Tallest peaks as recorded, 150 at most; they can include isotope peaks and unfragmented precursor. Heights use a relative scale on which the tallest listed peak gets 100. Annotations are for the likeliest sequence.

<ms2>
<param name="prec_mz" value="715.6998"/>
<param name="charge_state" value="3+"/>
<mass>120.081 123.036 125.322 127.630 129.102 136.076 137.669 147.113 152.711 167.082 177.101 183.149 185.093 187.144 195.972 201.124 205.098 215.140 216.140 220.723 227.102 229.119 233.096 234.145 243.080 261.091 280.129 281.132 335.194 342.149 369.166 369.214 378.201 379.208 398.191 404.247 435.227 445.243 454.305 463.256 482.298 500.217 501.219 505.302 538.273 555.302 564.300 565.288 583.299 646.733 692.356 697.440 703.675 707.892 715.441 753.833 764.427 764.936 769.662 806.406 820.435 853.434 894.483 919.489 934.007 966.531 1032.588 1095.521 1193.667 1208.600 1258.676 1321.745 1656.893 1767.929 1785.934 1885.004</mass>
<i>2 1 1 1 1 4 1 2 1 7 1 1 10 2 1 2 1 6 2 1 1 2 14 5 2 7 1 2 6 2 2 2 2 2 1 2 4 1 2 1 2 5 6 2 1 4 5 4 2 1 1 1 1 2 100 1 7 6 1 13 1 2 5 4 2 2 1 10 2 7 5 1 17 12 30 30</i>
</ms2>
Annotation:
ion	m/z
y_1-H2O	129.102
y_1	147.113
int(VE-CO)	201.124
int(PE)	227.102
int(VE)	229.119
a_2	233.096
y_2	234.145
b_2-H2O	243.080
b_2	261.091
y_3	335.194
b_3-H2O	342.149
y_4-H2O	445.243
y_4	463.256
y_5	564.300
y_6	692.356
y_12(2+)	707.892
y_13(2+)	764.427
y_13(2+) 13C	764.936
y_7	806.406
y_14-NH3(2+)	820.435
y_8	919.489
y_16-H2O(2+)	934.007
b_9-H2O	1095.521
b_10-H2O	1208.600
y_11	1258.676
y_14	1656.893
y_15-H2O	1767.929
y_15	1785.934
y_16	1885.004
Best hit: EMVEELRPEIINQTQTSK (99%)
Molecular formula: C90H153N25O33S
Calculated mass: 2144.0783 Da
Share of listed intensity explained: 49%
Backbone bonds with an ion: 14 of 17
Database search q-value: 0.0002
From protein: Small ribosomal subunit protein RACK1 (LOC118272196, A0A2H1WAA4)
Protein's organism: Spodoptera frugiperda

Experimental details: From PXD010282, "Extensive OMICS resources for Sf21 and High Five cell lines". Organisms in this study: Spodoptera frugiperda and Trichoplusia ni. The proteins were cleaved with trypsin. The peak lists were processed by MaxQuant, which moves fragments of known charge to their 1+ m/z.